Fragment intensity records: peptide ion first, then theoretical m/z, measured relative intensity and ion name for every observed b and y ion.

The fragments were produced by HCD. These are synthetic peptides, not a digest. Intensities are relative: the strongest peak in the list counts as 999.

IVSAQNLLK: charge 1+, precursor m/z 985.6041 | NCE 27
487.324:455 "y4";
613.330:524 "b6";
615.382:299 "y5";
686.420:202 "y6";
726.414:999 "b7";
773.452:614 "y7";
839.499:304 "b8"

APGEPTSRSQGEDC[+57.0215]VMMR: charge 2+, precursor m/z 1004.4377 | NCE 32
169.097:44 "b2";
175.119:300 "y1";
226.119:62 "b3";
355.161:200 "b4";
437.200:82 "y3";
536.268:60 "y4";
696.299:703 "y5";
736.807:89 "b14^2";
796.395:58 "b8";
811.326:138 "y6";
827.361:999 "y14^2";
883.427:53 "b9";
920.393:261 "y16^2";
968.919:103 "y17^2";
997.390:123 "y8";
1197.549:86 "b12";
1212.481:140 "y10";
1312.576:481 "b13"

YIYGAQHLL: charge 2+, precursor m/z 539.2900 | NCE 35
132.102:19 "y1";
245.186:60 "y2";
277.155:467 "b2";
382.245:641 "y3";
401.216:53 "y7^2";
497.239:16 "b4";
510.303:62 "y4";
581.341:100 "y5";
638.362:459 "y6";
801.425:999 "y7";
833.394:19 "b7";
914.509:78 "y8"

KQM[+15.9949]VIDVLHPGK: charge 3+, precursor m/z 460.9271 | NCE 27
147.113:85 "y1";
202.602:34 "b3^2";
204.134:81 "y2";
219.627:127 "y4^2";
252.136:24 "b4^2";
257.161:24 "b2";
276.169:124 "y5^2";
301.187:919 "y3";
308.678:60 "b5^2";
325.703:224 "y6^2";
366.191:112 "b6^2";
383.216:110 "y7^2";
404.196:195 "b3";
415.726:34 "b7^2";
438.246:474 "y4";
439.758:73 "y8^2";
472.268:16 "b8^2";
489.293:21 "y9^2";
503.265:942 "b4";
540.797:182 "b9^2";
551.330:549 "y5";
562.810:45 "y10^2";
616.349:146 "b5";
617.834:101 "b11^2";
626.840:174 "y11^2";
650.398:277 "y6";
731.376:606 "b6";
765.425:999 "y7";
830.444:314 "b7";
878.509:126 "y8";
943.528:222 "b8";
977.578:38 "y9";
1080.587:13 "b9"

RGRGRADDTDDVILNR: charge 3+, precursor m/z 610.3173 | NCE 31
175.119:308 "y1";
214.130:23 "b2";
289.162:27 "y2";
292.180:103 "b5^2";
327.699:90 "b6^2";
370.231:19 "b3";
385.212:999 "b7^2";
402.246:41 "y3";
442.726:598 "b8^2";
493.250:36 "b9^2";
515.330:58 "y4";
550.763:567 "b10^2";
588.281:19 "y10^2";
608.277:431 "b11^2";
614.398:486 "y5";
657.811:82 "b12^2";
701.850:26 "y12^2";
714.353:80 "b13^2";
729.425:343 "y6";
770.895:48 "b14^2";
808.411:22 "y14^2";
827.916:115 "b15^2";
836.922:67 "y15^2";
844.452:33 "y7";
945.500:326 "y8";
1060.527:268 "y9";
1175.554:18 "y10";
1246.591:24 "y11"

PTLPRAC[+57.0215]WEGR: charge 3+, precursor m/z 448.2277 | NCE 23
175.119:10 "y1";
181.095:61 "y3^2";
199.108:116 "b2";
232.140:60 "y2";
312.192:19 "b3";
398.710:8 "b7^2";
516.246:530 "y8^2";
547.262:9 "y4";
556.271:29 "b9^2";
572.788:626 "y9^2";
623.311:999 "y10^2"

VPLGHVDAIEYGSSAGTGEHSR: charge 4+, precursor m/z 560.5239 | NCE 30
175.119:224 "y1";
197.128:195 "b2";
262.151:124 "y2";
343.664:82 "y6^2";
359.698:99 "b7^2";
372.175:349 "y7^2";
395.216:250 "b8^2";
399.210:225 "y3";
403.515:175 "y12^3";
407.694:221 "y8^2";
451.210:397 "y9^2";
494.726:268 "y10^2";
504.293:163 "b5";
523.237:999 "y11^2";
528.253:186 "y4";
585.274:386 "y5";
603.361:95 "b6";
604.768:796 "y12^2";
669.289:362 "y13^2";
681.656:76 "y20^3";
686.322:291 "y6";
713.354:77 "b14^2";
714.007:199 "y21^3";
718.388:158 "b7";
743.343:708 "y7";
748.873:211 "b15^2";
789.425:571 "b8";
814.380:239 "y8";
901.412:260 "y9";
902.509:164 "b9";
989.469:70 "b20^2";
1031.552:346 "b10";
1045.466:151 "y11"

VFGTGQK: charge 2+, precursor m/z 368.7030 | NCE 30
147.113:855 "y1";
247.144:65 "b2";
332.193:215 "y3";
462.235:191 "b5";
490.262:999 "y5";
637.330:765 "y6"

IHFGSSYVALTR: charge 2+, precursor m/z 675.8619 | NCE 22
175.119:13 "y1";
251.150:692 "b2";
276.167:16 "y2";
389.251:16 "y3";
398.219:250 "b3";
455.240:35 "b4";
460.288:31 "y4";
542.272:24 "b5";
550.790:4 "y10^2";
559.356:21 "y5";
619.320:607 "y11^2";
629.304:14 "b6";
722.420:29 "y6";
792.367:16 "b7";
809.452:38 "y7";
891.436:25 "b8";
896.484:51 "y8";
953.505:316 "y9";
962.473:13 "b9";
1075.557:14 "b10";
1100.573:999 "y10";
1176.605:4 "b11"

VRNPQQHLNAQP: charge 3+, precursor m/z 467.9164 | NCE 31
116.071:646 "y1";
430.728:203 "b7^2";
468.238:999 "y8^2";
487.270:202 "b8^2";
544.291:648 "b9^2";
579.810:476 "b10^2";
643.839:143 "b11^2";
723.390:134 "b6";
860.449:146 "b7"

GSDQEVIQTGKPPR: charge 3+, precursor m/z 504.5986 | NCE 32
145.061:237 "b2";
175.119:204 "y1";
260.088:85 "b3";
272.172:77 "y2";
328.198:157 "y6^2";
369.224:999 "y3";
388.146:34 "b4";
392.227:478 "y7^2";
448.769:814 "y8^2";
497.319:39 "y4";
498.303:690 "y9^2";
554.341:500 "y5";
562.825:844 "y10^2";
626.854:178 "y11^2";
655.389:859 "y6";
684.367:278 "y12^2";
783.447:501 "y7";
896.531:270 "y8";
995.600:69 "y9"

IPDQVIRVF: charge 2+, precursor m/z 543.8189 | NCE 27
166.086:41 "y1";
211.144:37 "b2";
265.155:17 "y2";
326.171:23 "b3";
381.237:4 "y6^2";
411.745:31 "b7^2";
421.256:47 "y3";
438.751:6 "y7^2";
454.230:21 "b4";
461.279:39 "b8^2";
487.277:999 "y8^2";
534.340:106 "y4";
553.298:33 "b5";
633.408:82 "y5";
666.382:9 "b6";
761.467:90 "y6";
822.483:8 "b7";
876.494:185 "y7";
973.547:166 "y8"

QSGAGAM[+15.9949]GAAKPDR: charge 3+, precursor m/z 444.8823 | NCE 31
175.119:227 "y1";
216.098:58 "b2";
357.698:118 "y7^2";
387.199:513 "y3";
431.216:295 "y8^2";
466.735:111 "y9^2";
495.245:999 "y10^2";
515.294:194 "y4";
530.764:162 "y11^2";
559.275:275 "y12^2";
586.331:308 "y5";
602.791:68 "y13^2";
657.368:64 "y6";
714.389:371 "y7"